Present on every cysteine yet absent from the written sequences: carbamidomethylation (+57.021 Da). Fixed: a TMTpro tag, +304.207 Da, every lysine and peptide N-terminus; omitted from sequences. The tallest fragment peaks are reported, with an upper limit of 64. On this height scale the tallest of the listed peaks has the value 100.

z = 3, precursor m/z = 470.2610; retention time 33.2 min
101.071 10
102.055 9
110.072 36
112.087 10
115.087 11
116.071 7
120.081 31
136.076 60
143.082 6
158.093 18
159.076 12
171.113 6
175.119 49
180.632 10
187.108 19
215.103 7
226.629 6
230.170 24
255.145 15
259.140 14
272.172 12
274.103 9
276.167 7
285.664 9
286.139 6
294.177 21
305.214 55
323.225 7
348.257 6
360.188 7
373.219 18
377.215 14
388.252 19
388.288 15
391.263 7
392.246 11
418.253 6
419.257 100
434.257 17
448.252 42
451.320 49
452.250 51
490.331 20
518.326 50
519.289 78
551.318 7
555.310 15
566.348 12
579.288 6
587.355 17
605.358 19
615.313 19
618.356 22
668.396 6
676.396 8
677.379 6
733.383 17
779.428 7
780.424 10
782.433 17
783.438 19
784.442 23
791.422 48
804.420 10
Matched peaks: y1 +R 175.119, y2 +T 276.167, y3 +T 377.215, y4 +A 448.252, y5 +A 519.289, y6 +V 618.356, y7 +D 733.383, y8 +A 804.420, b1 +N 419.257, b2 +V 518.326, b3 +S 605.358, b4 +A 676.396, b5 +D 791.422, y1-NH3 158.093, y2-NH3 259.140, y3-NH3 360.188, a1 391.263, a2 490.331, AA-CO internal 115.087, AA internal 143.082, SA internal 159.076, VA internal 171.113, VS internal 187.108, DV internal 215.103, SAD internal 274.103, ADV internal 286.139, immonium R-NH3 112.087, tag ion 305.214
Peptide: NVSADVAATTR - high, 99%
Modifications: only the fixed ones
Elemental formula: C52[13C]7H102N16[15N]2O21
Error: -2.2 ppm
Matched intensity: 52%
Cleavages seen: 10 of 10
Taxon: Arabidopsis thaliana
Measured neutral mass: 1407.761 Da
Residues the ladder does not order: none

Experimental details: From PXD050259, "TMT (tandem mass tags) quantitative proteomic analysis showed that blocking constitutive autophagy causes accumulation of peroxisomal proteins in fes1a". Biological source: Arabidopsis thaliana. Digestion: trypsin. The measurements used Q Exactive HF as the mass spectrometer and HCD for fragmentation.